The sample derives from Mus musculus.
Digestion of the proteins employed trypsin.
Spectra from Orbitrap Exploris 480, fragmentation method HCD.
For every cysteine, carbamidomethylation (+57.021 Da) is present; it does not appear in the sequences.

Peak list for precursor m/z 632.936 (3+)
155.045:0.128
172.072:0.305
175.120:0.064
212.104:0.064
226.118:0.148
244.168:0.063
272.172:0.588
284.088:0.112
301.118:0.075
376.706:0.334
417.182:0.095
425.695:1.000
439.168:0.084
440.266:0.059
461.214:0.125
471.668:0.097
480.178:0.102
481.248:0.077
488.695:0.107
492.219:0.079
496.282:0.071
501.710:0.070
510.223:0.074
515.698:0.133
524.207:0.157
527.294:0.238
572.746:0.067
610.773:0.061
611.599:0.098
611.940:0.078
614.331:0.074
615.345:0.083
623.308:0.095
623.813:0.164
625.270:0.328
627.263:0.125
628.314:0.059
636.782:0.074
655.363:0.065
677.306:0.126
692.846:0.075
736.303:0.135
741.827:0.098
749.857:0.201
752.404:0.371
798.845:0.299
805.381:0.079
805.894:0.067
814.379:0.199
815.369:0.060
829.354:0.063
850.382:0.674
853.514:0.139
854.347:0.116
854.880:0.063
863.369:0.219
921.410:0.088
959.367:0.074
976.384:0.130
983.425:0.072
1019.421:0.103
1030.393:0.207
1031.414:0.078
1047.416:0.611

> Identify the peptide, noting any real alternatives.
GNENEREM(+15.99)APQSVS(+79.97)PR
Est. probability: 0.99

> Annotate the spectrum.
y1 (175.120), y2 (272.172), y3 (439.168), y5 (625.270), y7 (850.382), y7²⁺ (425.695), y8 (921.410), y8²⁺ (461.214), y11²⁺ (677.306), y12²⁺ (741.827), y13²⁺ (798.845), y14²⁺ (863.369), b2 (172.072), b3 (301.118), b7 (829.354), b8 (976.384), b8²⁺ (488.695), b9 (1047.416), b9²⁺ (524.207), b10²⁺ (572.746), y4-H3PO4 (440.266), y5-H3PO4 (527.294), y6-H3PO4 (655.363), y6-NH3 (736.303), y7-H3PO4 (752.404), y7-H3PO4²⁺ (376.706), y7-NH3²⁺ (417.182), y11-H3PO4²⁺ (628.314), y12-H3PO4²⁺ (692.846), y13-H3PO4²⁺ (749.857), y14-H3PO4²⁺ (814.379), b2-NH3 (155.045), b3-NH3 (284.088), b8-NH3 (959.367), b8-NH3²⁺ (480.178), b9-CH4SO (983.425), b9-NH3 (1030.393), b9-NH3²⁺ (515.698), a9 (1019.421), parent-CH4SO³⁺ (611.599), parent-NH3³⁺ (627.263), internal PQ (226.118)

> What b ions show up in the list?
b2, b3, b7, b8, b9 and b10.

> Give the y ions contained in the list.
y1, y2, y3, y5, y7, y8, y11, y12, y13 and y14.

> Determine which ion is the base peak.
The ion observed at m/z 425.695 is y7²⁺. It represents the last 7 residues (PQSVSPR), charge 2+.